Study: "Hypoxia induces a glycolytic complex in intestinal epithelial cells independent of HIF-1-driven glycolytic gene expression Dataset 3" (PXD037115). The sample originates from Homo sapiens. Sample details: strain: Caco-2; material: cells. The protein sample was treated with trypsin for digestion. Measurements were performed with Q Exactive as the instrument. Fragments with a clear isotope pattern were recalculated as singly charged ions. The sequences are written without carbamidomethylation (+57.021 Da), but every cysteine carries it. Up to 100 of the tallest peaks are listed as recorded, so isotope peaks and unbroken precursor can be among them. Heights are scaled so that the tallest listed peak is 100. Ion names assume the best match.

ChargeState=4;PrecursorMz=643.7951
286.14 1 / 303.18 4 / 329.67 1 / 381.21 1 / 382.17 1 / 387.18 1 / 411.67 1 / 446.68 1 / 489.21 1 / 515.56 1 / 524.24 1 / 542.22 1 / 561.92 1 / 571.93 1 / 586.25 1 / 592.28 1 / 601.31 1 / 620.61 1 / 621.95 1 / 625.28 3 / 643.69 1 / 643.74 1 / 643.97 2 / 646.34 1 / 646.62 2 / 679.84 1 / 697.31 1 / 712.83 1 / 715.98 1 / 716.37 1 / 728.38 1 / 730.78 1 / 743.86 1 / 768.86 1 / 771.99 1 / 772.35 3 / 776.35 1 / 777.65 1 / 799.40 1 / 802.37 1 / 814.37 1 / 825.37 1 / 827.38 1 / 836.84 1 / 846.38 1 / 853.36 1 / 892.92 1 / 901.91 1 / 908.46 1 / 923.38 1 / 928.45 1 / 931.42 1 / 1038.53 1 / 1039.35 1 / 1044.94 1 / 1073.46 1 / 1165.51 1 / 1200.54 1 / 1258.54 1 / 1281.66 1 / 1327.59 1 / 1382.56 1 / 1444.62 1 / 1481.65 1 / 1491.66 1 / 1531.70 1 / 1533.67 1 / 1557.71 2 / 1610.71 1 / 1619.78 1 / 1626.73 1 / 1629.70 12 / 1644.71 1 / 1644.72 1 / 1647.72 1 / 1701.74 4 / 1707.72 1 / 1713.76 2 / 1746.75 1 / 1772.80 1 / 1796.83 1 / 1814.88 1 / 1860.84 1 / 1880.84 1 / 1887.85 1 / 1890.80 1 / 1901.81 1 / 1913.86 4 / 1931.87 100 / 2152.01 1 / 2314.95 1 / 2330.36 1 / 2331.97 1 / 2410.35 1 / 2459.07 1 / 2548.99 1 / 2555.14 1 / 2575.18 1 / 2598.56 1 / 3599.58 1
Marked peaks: y4 = 524.24, y5 = 625.28, b7 = 728.38, y6 = 772.35, b8 = 799.40, b9 = 928.45, y12 = 1382.56, y13 = 1481.65, b15-H2O = 1626.73, b15 = 1644.71, b16 = 1701.74, y17 = 1901.81, y22 = 2459.07
Sequence: IKWGDAGAEYVVESTGVFTTM(+15.99)EK with a calcium ion in place of two protons (+37.947 Da) (unlocalised)
How sure: 0.40
Observed mass: 2571.151 Da